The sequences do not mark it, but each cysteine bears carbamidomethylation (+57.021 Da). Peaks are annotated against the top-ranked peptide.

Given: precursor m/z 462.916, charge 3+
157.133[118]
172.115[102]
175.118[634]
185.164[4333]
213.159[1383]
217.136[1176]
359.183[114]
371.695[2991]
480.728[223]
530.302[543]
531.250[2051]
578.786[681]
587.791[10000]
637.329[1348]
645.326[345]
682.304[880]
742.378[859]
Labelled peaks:
y1: 175.12
y5(2+): 359.18
y7(2+): 480.73
y8(2+): 531.25
y9(2+): 587.79
y10(2+): 637.33
b2: 213.16
y9-H2O(2+): 578.79
a2: 185.16
Proposed peptides:
1. LVLTNEQERER | 99%
Modified residues: none; Molecular formula: C57H99N19O21; Intensity explained: 75%; Bond coverage: 6 of 10; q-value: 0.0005; From protein: LPS-assembly lipoprotein LptE (lptE, Q88DN0); Species: Pseudomonas putida

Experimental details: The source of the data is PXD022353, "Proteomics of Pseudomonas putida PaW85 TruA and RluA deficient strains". Taxon: Pseudomonas putida KT2440. Conditions of this sample: strain: PaW85 (KT2440 isogenic); material: whole cells; genotype: wild type; medium: M9 glucose + casamino acids; time: mid-log phase. Enzymatic digestion was performed using trypsin. Instrument for these spectra: LTQ Orbitrap XL.